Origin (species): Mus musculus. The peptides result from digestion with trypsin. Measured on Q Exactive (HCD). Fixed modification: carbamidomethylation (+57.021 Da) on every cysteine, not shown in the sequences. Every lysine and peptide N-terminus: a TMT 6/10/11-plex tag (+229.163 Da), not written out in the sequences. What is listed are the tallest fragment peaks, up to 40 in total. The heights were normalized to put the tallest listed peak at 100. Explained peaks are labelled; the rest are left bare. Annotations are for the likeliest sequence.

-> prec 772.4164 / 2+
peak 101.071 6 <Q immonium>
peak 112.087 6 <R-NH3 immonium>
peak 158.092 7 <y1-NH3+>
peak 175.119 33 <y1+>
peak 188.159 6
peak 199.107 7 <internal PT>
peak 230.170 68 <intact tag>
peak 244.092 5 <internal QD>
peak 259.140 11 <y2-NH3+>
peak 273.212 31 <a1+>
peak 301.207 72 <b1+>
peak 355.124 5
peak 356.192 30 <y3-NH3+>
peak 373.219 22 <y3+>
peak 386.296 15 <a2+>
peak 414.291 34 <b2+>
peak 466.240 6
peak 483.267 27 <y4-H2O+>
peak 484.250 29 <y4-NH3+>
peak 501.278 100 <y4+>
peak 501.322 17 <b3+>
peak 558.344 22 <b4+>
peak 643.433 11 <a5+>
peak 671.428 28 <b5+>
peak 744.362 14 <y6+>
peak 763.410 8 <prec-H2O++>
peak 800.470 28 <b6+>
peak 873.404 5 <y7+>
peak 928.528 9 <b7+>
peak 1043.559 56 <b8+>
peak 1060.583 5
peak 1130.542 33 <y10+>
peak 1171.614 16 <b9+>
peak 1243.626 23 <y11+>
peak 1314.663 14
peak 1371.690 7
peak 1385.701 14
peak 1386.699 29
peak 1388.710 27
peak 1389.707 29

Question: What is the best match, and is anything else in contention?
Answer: AISGLEQDQPTR (prob. 99%)

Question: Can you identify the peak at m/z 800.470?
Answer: The identity of the m/z 800.470 peak is b6+: the first 6 residues (AISGLE), charge 1+.